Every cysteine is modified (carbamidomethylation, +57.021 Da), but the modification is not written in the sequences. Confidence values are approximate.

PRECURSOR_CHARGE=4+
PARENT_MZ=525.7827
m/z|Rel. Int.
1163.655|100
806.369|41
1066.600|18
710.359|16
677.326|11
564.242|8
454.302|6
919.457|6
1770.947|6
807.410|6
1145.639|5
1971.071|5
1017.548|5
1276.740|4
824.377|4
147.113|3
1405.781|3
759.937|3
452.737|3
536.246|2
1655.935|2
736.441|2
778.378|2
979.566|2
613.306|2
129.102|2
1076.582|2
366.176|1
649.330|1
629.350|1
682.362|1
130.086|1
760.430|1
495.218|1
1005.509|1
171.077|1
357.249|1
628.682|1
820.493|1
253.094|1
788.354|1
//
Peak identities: 147.113 [y1 +K]; 357.249 [y3 +PL]; 454.302 [y4 +P]; 736.441 [y7 +PGQ]; 979.566 [y9 +SR]; 1066.600 [y10 +S]; 1163.655 [y11 +P]; 1276.740 [y12 +I]; 1405.781 [y13 +E]; 759.937 [y14 2+ +L]; 1655.935 [y15 +H]; 1770.947 [y16 +D]; 628.682 [y17 3+ +I]; 1971.071 [y18 +S]; 824.377 [b7]; 129.102 [y1-H2O]; 130.086 [y1-NH3]; 1145.639 [y11-H2O]; 564.242 [b5-H2O]; 677.326 [b6-H2O]; 806.369 [b7-H2O]; 919.457 [b8-H2O]; 253.094 [internal DH]; 366.176 [internal IDH]; 495.218 [internal DHLE]
Potential peptides:
#1 ESIDHLEIPSSRPGQPPLK, very high
Calculated mass: 2099.1011 Da; Explained intensity: 84%; Bonds covered: 14 of 18; Precursor neutral mass: 2099.102 Da

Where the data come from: The study's record names Spodoptera frugiperda and Trichoplusia ni. Sample conditions: strain: High Five; material: cells; extract: tryptic peptides, high pH reversed-phase prefractionated; method: MaxQuant Andromeda peak list, HCD FTMS. Enzyme used for proteolysis: trypsin. Charge deconvolution was applied to those fragments whose charge was readable.